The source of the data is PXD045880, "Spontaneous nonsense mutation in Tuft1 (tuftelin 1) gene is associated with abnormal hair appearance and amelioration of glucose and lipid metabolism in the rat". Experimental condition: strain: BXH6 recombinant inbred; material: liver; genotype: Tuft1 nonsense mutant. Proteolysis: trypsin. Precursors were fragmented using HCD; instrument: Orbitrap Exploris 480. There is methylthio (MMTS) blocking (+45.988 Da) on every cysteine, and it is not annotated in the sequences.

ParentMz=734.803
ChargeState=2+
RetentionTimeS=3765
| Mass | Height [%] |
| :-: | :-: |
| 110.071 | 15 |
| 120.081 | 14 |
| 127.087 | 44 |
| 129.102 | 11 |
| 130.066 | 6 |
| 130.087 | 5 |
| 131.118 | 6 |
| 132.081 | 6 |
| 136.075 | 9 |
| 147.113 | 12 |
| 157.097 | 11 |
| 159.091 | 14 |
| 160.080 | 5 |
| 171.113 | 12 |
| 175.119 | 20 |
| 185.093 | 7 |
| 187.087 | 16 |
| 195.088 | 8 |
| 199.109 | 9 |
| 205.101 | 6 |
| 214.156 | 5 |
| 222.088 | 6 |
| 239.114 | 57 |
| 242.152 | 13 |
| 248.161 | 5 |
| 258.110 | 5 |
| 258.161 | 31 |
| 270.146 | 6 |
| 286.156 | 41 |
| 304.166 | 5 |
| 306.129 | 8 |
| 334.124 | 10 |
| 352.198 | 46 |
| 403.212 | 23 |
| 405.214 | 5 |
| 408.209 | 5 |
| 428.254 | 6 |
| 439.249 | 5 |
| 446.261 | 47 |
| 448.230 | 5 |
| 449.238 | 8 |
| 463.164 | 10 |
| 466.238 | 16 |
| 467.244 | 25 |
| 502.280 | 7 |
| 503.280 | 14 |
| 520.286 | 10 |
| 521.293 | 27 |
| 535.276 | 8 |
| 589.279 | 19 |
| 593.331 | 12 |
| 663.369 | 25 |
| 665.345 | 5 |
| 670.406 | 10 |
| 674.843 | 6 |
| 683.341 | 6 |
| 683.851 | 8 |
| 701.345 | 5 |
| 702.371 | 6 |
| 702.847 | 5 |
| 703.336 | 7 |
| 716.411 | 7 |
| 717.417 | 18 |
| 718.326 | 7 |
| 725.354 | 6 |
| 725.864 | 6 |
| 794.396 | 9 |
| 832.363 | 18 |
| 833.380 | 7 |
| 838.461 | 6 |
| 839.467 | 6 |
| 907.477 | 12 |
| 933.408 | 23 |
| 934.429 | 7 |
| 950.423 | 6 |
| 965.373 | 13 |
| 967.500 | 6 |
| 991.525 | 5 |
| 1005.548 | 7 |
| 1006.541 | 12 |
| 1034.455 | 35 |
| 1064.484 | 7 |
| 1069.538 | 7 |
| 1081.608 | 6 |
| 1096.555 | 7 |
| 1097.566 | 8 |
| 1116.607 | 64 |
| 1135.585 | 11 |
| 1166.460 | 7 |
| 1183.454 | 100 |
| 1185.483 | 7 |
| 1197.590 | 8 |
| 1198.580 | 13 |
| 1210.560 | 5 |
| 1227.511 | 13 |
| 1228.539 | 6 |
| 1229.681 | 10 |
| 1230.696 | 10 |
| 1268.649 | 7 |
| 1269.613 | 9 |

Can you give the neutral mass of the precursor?
Applying (m/z − 1.00728) × 2 yields 1467.591 Da.

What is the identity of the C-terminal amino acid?
Arginine, symbol R.

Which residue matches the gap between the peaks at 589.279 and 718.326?
The match is glutamate (E): gap 129.047, residue mass 129.043.

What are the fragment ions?
* 159.091 = immonium W
* 175.119 = y1
* 258.161 = a2
* 286.156 = b2
* 403.212 = y3
* 589.279 = y5
* 718.326 = y6
* 832.363 = y7
* 933.408 = y8
* 1034.455 = y9
* 1183.454 = y10

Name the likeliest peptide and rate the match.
{"VWCTTNEGEPMR": "firm, 99%"}

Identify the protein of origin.
E3 ubiquitin-protein ligase UBR4 (Ubr4, Q2TL32), residues 4439 to 4450.